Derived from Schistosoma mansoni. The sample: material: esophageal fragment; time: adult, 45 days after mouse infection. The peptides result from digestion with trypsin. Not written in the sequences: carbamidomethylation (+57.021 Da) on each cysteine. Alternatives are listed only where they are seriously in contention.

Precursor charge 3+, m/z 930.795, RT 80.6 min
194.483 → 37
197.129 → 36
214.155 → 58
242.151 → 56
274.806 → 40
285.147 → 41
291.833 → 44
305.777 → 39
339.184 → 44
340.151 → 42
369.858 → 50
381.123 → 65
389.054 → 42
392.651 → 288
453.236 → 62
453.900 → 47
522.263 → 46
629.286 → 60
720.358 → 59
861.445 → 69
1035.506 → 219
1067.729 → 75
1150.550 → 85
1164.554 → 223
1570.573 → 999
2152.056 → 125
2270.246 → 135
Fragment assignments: a2 214.155, b2 242.151, b3-NH3 340.151, b4-NH3 453.236, b6 720.358, y7 861.445, y9 1035.506, y10 1164.554
Top hit: QLDLSYQYNQFLIESSETANWIK (0.60)
Precursor neutral mass: 2789.363 Da